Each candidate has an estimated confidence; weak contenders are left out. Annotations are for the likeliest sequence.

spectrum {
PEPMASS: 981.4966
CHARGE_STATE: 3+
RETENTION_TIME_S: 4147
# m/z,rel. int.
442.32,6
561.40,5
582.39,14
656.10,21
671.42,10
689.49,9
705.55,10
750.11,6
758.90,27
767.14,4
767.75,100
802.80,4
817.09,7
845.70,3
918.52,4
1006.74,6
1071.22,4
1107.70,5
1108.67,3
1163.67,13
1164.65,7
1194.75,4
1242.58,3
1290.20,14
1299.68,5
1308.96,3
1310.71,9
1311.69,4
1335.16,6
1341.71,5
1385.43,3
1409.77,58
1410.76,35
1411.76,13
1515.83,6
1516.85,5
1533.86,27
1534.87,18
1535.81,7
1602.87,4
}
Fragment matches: y14++ 767.75, b11 1409.77, b11 M+1 1410.76, y14-NH3++ or y14-H2O++ 758.90, y14 1533.86, b10++ 656.10, y14 M+1 1534.87, b9++ 582.39, b9 1163.67, b11++ 705.55, y6-H2O 671.42, b10 1310.71, y6 689.49, y15++ 817.09, b9 M+1 1164.65, y9 1006.74, y14-H2O 1515.83, y5 561.40, y10 1107.70, b10 M+1 1311.69, b18++ 1071.22, y11 1194.75, b15++ 918.52, y12 1308.96, y10 M+1 1108.67
Best candidate: (tmt)-LVSM(ox)DEEGGFVPQNSTGFIQTLATR - 99%
Mods: a TMT 6/10/11-plex tag on the N-terminus and oxidation on M4
Calculated monoisotopic mass: 2941.4694 Da
Explained intensity: 83%
Bond coverage: 10 of 24
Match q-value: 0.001
Species: Pelagomonas calceolata
Precursor neutral mass: 2941.468 Da
Order not shown by the fragments: L1-G9, P12-Q13, G17-F18, T21-R25

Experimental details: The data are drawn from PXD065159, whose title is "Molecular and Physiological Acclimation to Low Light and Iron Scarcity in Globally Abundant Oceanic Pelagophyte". Organism: Pelagomonas calceolata. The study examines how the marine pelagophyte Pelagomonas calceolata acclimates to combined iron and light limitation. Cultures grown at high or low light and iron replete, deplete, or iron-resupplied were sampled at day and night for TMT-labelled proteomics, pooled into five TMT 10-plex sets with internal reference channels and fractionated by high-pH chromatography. Recorded for this sample: strain: CCMP1756; material: cells; medium: Aquil synthetic seawater; mixed conditions: iron replete, deplete and resupply at high and low light, day and night, plus pooled reference; fraction: 10. The proteins underwent trypsin digestion. MS/MS on LTQ Orbitrap Velos, fragmentation by CID. Low-resolution MS/MS; allow 0.5 m/z on fragment masses.